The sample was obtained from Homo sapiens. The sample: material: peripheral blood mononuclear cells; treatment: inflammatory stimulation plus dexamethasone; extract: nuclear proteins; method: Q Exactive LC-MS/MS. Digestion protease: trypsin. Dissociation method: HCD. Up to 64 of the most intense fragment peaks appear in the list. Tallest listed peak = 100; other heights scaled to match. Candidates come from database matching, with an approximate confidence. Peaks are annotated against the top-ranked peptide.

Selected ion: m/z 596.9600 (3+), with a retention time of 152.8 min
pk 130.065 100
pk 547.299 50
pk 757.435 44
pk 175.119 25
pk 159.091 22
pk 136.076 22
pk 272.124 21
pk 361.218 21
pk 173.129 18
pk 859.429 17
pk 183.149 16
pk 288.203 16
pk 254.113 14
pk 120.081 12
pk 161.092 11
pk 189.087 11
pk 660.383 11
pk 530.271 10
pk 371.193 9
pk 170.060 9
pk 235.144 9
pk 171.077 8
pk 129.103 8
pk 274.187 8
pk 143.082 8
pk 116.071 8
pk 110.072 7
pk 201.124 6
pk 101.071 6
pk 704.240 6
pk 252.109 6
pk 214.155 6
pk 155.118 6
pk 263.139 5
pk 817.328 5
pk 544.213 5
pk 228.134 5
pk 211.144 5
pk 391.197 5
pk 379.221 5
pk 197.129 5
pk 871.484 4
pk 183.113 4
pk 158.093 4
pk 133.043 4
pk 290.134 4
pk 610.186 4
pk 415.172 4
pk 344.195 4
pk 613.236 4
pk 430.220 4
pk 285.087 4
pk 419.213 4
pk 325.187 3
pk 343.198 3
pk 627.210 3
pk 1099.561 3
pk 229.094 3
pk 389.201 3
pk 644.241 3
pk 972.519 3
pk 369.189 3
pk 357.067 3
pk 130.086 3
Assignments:
* 158.093 = y1-NH3
* 159.091 = imm(W)
* 161.092 = a2
* 171.077 = b2-H2O
* 173.129 = TV-CO internal
* 175.119 = y1
* 183.113 = TV-H2O internal
* 183.149 = PI-CO internal
* 189.087 = b2
* 201.124 = TV internal
* 211.144 = PI internal
* 229.094 = NN internal
* 272.124 = b3-H2O
* 274.187 = y2
* 290.134 = b3
* 325.187 = NPI internal
* 344.195 = y3-NH3
* 361.218 = y3
* 371.193 = b4-H2O
* 379.221 = y6(2+)
* 389.201 = b4
* 530.271 = y4-NH3
* 547.299 = y4
* 660.383 = y5
* 757.435 = y6
* 871.484 = y7
* 1099.561 = y9
Proposed sequence: TSTVWDNNNPIWSVR, 99%
PTMs: none; Molecular formula: C79H117N23O25; Theoretical neutral mass: 1787.8591 Da; Mass error: -0.5 ppm; Bonds covered: 11 of 14; Measured neutral mass: 1787.858 Da